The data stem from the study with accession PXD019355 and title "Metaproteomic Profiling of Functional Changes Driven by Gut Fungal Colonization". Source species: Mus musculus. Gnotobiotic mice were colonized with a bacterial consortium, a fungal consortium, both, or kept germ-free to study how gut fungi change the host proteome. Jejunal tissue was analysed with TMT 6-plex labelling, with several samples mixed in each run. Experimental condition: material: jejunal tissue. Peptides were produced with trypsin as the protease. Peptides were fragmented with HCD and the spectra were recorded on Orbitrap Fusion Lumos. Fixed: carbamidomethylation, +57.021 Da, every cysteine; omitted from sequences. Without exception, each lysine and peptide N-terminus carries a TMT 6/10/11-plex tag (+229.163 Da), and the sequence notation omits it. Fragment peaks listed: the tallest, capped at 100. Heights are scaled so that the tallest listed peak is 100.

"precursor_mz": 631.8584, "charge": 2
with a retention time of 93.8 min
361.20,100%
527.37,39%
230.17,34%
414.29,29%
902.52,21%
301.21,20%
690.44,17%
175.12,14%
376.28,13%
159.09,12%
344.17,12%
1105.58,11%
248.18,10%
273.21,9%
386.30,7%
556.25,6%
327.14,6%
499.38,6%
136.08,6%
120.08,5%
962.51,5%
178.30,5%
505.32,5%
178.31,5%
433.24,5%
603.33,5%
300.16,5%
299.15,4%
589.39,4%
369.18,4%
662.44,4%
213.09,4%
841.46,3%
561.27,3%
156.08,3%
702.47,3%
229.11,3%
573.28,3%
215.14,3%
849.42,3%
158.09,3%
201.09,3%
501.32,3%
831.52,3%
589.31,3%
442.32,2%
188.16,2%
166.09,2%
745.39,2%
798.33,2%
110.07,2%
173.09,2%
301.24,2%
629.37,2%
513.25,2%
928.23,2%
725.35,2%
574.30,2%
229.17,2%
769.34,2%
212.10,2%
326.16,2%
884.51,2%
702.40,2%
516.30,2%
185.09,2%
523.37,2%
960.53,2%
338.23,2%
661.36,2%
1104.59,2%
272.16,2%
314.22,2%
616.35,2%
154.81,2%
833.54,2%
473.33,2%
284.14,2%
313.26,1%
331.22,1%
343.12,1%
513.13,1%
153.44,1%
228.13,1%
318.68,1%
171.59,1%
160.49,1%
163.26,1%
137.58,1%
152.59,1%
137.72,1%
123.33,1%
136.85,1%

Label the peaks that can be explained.
136.08 immonium Y | 158.09 y1-NH3+ | 159.09 immonium W | 175.12 y1+ | 185.09 int. PD-CO | 213.09 int. PD | 230.17 intact tag | 273.21 a1+ | 301.21 b1+ | 344.17 y2-NH3+ | 361.20 y2+ | 386.30 a2+ | 414.29 b2+ | 499.38 a3+ | 527.37 b3+ | 556.25 y4-NH3+ | 573.28 y4+ | 662.44 a4+ | 690.44 b4+ | 849.42 y6+ | 884.51 b6-H2O+ | 902.52 b6+ | 962.51 y7+

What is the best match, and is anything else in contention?
  ALLYPDWR | 98%

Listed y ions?
y1, y2, y4, y6 and y7.

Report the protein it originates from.
Butyrophilin-like protein 1 (Btnl1, Q7TST0), residues 327 to 334.